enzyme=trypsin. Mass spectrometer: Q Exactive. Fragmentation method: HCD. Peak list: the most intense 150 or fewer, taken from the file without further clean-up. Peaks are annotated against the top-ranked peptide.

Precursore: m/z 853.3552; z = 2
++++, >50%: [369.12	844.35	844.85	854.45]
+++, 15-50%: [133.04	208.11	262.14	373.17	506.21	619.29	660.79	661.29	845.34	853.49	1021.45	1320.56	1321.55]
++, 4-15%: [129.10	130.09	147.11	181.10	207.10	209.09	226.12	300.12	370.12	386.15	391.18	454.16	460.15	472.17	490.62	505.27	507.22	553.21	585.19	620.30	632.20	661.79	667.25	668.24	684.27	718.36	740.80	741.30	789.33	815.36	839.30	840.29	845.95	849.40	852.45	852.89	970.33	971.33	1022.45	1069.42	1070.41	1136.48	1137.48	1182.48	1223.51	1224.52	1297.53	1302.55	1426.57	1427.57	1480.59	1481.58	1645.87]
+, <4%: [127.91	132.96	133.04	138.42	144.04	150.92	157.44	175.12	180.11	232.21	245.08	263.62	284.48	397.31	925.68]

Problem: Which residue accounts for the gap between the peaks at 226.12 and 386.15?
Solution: The gap amounts to 160.03; the matching residue is cysteine (C) with carbamidomethylation at residue mass 160.03.

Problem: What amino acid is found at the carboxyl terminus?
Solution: Lysine, written K.

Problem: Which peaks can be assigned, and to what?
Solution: y1-H2O+ (129.10) | y1-NH3+ (130.09) | immonium C(cam) (133.04) | y1+ (147.11) | b2-H2O+ (208.11) | b2-NH3+ (209.09) | b2+ (226.12) | internal-DE (245.08) | y2+ (262.14) | internal-PSD (300.12) | b3-NH3+ (369.12) | b3-NH3+ M+1 (370.12) | y3-H2O+ (373.17) | b3+ (386.15) | y3+ (391.18) | internal-C(cam)PSD (460.15) | internal-PSDGD (472.17) | y4+ (506.21) | y4+ M+1 (507.22) | b5-NH3+ (553.21) | y5+ (619.29) | y5+ M+1 (620.30) | y12++ (660.79) | y12++ M+1 (661.29) | y12++ M+2 (661.79) | b6-H2O+ (667.25) | b6-NH3+ (668.24) | y6+ (718.36) | y13++ (740.80) | y13++ M+1 (741.30) | y14++ (789.33) | b8-H2O+ (839.30) | b8-NH3+ (840.29) | p-H2O++ (844.35) | p-H2O++ M+1 (844.85) | y7+ (849.40) | b9-H2O+ (970.33) | b9-H2O+ M+1 (971.33) | y9+ (1021.45) | y9+ M+1 (1022.45) | b10-H2O+ (1069.42) | b10-H2O+ M+1 (1070.41) | y10+ (1136.48) | y10+ M+1 (1137.48) | b11-H2O+ (1182.48) | y11+ (1223.51) | y11+ M+1 (1224.52) | b12-H2O+ (1297.53) | y12-H2O+ (1302.55) | y12+ (1320.56) | b13-H2O+ (1426.57) | b13-H2O+ M+1 (1427.57) | y13+ (1480.59) | y13+ M+1 (1481.58)

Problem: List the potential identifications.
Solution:
#1 QPC(cam)PSDGDMVIDEDK (prob. 99%)

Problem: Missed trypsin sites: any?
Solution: Zero missed sites.

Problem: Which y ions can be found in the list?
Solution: y1, y2, y3, y4, y5, y6, y7, y9, y10, y11, y12, y13 and y14.

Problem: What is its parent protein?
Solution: PC4 and SFRS1-interacting protein (Psip1, Q99JF8), residues 201 to 215.

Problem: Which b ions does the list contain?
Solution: b2 and b3.